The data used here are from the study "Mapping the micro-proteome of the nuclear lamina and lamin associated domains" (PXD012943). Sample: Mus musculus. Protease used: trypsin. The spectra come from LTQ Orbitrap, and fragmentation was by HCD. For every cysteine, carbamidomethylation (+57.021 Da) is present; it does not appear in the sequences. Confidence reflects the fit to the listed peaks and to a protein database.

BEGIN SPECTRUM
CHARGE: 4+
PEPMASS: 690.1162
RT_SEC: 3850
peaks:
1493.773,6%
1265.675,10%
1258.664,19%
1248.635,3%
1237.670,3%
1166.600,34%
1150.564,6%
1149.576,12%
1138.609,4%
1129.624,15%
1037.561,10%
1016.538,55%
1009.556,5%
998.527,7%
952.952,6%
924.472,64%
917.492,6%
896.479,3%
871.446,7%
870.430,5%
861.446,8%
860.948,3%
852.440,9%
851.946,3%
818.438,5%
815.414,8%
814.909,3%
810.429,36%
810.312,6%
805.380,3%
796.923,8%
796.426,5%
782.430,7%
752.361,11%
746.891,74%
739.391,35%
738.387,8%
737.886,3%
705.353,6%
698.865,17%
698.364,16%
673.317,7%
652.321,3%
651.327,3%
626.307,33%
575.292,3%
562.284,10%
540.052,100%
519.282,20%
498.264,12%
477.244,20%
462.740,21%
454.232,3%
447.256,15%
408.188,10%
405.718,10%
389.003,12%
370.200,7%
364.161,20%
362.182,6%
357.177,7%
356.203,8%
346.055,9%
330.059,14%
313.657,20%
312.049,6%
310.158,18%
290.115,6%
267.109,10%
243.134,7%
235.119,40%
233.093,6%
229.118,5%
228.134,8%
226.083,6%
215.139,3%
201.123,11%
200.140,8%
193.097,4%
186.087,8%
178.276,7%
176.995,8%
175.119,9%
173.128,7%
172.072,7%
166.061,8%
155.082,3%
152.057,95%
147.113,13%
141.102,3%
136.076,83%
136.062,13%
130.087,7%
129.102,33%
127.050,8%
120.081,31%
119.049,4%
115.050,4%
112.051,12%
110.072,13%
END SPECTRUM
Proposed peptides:
  YHRELAPGLTGSEWTRTVLTLNSR | 90%
Bonds covered: 7 of 23
Observed mass: 2756.436 Da
Residues whose order the peaks leave open: Y1-R3, E4-G8, G11-S12, E13-N22
Annotation: 136.076 is immonium Y, 924.472 is b8, 810.429 is y14^2, 462.740 is b8^2, 519.282 is b9^2, 110.072 is immonium H, 1037.561 is b9, 852.440 is y15-NH3^2, 175.119 is y1, 738.387 is y12^2, 917.492 is y16^2, 1009.556 is a9, 229.118 is b3^2, 1138.609 is b10, 851.946 is y15-H2O^2, 1248.635 is b22^2, 860.948 is y15^2, 896.479 is a8, 454.232 is b8-NH3^2